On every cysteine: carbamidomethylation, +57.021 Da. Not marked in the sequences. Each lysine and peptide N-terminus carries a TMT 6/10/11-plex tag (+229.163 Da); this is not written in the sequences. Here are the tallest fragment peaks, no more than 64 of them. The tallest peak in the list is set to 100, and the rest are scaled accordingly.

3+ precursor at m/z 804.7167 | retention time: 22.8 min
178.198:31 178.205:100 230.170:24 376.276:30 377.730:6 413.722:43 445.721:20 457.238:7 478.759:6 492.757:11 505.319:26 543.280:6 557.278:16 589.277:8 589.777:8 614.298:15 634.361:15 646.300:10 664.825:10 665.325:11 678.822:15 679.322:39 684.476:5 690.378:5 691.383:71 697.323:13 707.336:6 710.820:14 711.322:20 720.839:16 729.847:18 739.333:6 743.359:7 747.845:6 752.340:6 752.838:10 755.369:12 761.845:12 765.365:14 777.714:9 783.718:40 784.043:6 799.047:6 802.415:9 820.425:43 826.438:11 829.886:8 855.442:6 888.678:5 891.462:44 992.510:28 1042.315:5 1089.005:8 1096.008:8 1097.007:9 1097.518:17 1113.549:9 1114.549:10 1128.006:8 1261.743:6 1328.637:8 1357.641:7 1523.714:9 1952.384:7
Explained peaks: 230.170 = cleaved tag; 376.276 = y1; 445.721 = b5++; 505.319 = y2; 589.277 = b8++; 589.777 = b8++ M+1; 634.361 = y3; 646.300 = b9++; 691.383 = y4; 710.820 = b10++; 711.322 = b10++ M+1; 752.340 = b11-H2O++; 752.838 = b11-NH3++; 799.047 = parent-NH3+++; 802.415 = y5-H2O; 820.425 = y5; 826.438 = b5-CH4SO; 891.462 = y6; 992.510 = y7; 1113.549 = b8-CH4SO; 1114.549 = b8-CH4SO M+1
Candidate: RM[+15.9949]QNDSAENETAEGEEK
P(correct): 0.99
Precursor mass error: +0.3 ppm
Bonds covered: 10 of 16
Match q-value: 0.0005
Species: Mus musculus

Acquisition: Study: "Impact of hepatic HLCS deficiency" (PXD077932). Sample from Mus musculus. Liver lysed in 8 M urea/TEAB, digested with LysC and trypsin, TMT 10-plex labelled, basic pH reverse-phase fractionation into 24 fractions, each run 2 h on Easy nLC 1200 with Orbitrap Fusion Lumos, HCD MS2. Sample conditions: run type: fraction series; material: liver; genotype: Hlcs floxed; time: 24 h fasted; tmt mix: eGFP-injected control and iCre-injected Hlcs liver knockout; fraction: 14. Proteolysis: trypsin. Setup: Orbitrap Fusion Lumos, HCD.